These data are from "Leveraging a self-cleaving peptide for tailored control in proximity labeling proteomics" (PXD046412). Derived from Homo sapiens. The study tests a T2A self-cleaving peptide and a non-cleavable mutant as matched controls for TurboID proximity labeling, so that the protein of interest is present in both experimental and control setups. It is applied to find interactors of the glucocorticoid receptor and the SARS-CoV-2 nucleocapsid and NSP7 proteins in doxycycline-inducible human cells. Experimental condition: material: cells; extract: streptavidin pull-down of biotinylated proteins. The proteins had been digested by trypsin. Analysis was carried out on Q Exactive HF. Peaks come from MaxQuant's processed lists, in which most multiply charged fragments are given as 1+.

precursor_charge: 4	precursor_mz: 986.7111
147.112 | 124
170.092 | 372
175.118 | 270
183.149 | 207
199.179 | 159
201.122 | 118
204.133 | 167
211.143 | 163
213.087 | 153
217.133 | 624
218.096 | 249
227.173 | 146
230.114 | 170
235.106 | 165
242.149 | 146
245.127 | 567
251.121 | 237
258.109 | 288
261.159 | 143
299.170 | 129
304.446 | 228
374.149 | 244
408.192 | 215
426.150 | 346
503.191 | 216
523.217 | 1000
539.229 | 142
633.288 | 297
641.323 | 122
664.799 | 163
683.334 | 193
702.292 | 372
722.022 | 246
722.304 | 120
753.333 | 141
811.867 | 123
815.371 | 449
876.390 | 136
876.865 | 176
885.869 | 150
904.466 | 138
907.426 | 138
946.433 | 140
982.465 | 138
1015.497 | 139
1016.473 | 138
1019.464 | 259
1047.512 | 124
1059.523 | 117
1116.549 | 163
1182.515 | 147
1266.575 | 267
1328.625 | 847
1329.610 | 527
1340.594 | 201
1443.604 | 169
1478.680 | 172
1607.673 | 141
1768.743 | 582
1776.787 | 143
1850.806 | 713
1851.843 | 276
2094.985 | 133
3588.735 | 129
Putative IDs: {"NMQEPIALHEMDTSNGVLLPFYDPDTSIIYLC(+119.00)GK": "40%"}
Measured neutral mass: 3942.815 Da
Ions assigned: 147.112 y1, 204.133 y2, 426.150 y3, 539.229 y4, 702.292 y5, 815.371 y6, 408.192 y6^2, 1015.497 y8, 1116.549 y9, 1328.625 y11, 1850.806 y15, 982.465 y16^2, 1016.473 y26^3, 374.149 b3, 503.191 b4, 1768.743 b16, 1047.512 b19^2, 218.096 a2, 523.217 internal-PFYD